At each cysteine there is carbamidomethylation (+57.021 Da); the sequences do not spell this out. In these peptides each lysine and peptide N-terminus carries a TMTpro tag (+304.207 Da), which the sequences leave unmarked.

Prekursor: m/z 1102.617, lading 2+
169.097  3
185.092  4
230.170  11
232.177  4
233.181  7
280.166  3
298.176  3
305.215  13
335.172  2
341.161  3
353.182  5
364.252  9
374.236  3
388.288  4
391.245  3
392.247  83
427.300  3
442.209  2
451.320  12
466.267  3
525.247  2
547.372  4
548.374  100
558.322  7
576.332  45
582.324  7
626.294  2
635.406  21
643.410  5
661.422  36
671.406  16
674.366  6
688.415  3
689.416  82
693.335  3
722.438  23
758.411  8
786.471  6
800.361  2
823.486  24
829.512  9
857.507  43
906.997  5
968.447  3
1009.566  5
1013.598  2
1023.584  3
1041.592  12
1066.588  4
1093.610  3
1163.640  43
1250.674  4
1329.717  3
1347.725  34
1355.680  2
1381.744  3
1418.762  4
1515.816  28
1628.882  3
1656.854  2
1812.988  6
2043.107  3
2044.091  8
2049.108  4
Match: SPSLPAPSPGWTSSPK (0.99)
Molecular formula: C88[13C]14H160N20[15N]4O29; Cleavages seen: 14 of 15; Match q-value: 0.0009; From protein: B-cell CLL/lymphoma 9 protein (BCL9, O00512); Neutral mass: 2203.219 Da
Fragment ions: 548.37: y2; 392.25: b1; 689.42: b4; 576.33: b3; 1163.64: y8; 857.51: b6; 661.42: a4; 1347.73: y10; 1515.82: y12; 823.49: y5; 722.44: y4; 635.41: y3; 671.41: b4-H2O; 305.22: whole tag; 1041.59: b8; 451.32: y1; 829.51: a6; 364.25: a1; 758.41: y12++; 582.32: y8++; 558.32: b3-H2O; 674.37: y10++; 1812.99: y15; 786.47: b5; 1009.57: y6; 353.18: internal PAPS; 907.00: y15++; 1250.67: y9; 1418.76: y11; 1066.59: y7; 185.09: internal PS; 1093.61: p-H2O++; 280.17: internal PSL-H2O; 466.27: internal PSLPA; 1329.72: y10-H2O; 169.10: internal PA; 1381.74: b11; 341.16: internal PGW; 1023.58: b8-H2O; 298.18: internal PSL; 1656.85: b14; 442.21: internal PGWT; 626.29: internal PSPGWT; 1013.60: a8; 525.25: internal PSPGW

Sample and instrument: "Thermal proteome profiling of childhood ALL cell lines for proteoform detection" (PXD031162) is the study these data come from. Sampled organism(s): Homo sapiens. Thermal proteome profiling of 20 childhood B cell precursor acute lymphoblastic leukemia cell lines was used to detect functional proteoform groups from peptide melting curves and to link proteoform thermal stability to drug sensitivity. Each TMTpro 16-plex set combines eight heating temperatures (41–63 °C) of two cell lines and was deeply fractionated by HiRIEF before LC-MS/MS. Proteins were digested with trypsin. Spectra from Q Exactive HF, fragmentation method HCD.